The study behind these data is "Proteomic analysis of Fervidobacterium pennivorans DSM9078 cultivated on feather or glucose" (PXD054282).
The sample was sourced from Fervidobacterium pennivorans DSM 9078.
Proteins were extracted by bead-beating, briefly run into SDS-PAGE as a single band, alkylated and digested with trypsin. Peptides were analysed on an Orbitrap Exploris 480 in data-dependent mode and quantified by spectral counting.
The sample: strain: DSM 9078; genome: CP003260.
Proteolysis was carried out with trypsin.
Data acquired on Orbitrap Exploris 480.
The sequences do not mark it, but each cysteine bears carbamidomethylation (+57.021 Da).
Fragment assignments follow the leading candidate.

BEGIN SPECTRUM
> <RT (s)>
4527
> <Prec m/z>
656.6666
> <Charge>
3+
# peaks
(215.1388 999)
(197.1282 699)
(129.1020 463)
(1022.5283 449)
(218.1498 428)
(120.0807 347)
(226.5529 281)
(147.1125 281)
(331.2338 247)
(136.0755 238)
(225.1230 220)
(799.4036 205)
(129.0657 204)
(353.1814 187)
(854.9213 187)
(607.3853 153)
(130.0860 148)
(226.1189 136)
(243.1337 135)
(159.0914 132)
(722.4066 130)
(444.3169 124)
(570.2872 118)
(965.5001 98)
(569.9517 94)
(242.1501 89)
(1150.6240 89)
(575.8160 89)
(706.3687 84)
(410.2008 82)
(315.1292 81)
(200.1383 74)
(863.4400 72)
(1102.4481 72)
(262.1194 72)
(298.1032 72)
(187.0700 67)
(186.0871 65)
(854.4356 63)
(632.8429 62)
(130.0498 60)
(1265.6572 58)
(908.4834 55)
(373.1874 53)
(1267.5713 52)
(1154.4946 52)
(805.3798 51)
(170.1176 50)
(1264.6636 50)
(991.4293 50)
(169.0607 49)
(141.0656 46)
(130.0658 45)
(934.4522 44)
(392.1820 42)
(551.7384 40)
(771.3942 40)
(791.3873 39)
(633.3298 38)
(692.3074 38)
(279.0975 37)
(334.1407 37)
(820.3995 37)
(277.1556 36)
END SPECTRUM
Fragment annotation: 147.1125 y_1 | 218.1498 y_2 | 331.2338 y_3 | 444.3169 y_4 | 607.3853 y_5 | 722.4066 y_6 | 908.4834 y_7 | 965.5001 y_8 | 1022.5283 y_9 | 1150.6240 y_10 | 575.8160 y_10^2+ | 1264.6636 y_11 | 632.8429 y_11^2+ | 706.3687 y_12^2+ | 799.4036 y_14^2+ | 863.4400 y_15^2+ | 243.1337 b_2 | 129.1020 y_1-H2O | 130.0860 y_1-NH3 | 200.1383 y_2-H2O | 854.9213 y_15-NH3^2+ | 225.1230 b_2-H2O | 353.1814 b_3-H2O | 410.2008 b_4-H2O | 215.1388 a_2 | 169.0607 internal GE-H2O | 186.0871 internal QG | 187.0700 internal GE | 242.1501 internal IQ | 262.1194 internal FN | 277.1556 internal YL | 279.0975 internal DY | 315.1292 internal QGE | 334.1407 internal GEF | 392.1820 internal DYL | 120.0807 imm F | 136.0755 imm Y | 159.0914 imm W | 1265.6572 y_11 iso1
Best candidate: EIQGEFNKGGWDYLLAK (99%)
Mods: none
Molecular formula: C91H134N22O27
Calculated monoisotopic mass: 1966.9789 Da
Bonds covered: 14 of 16
Source protein: Fibronectin type-III domain-containing protein (Ferpe_1845, H9UEF3)
Measured neutral mass: 1966.978 Da
Order taken from the database: E1-I2, G4-E5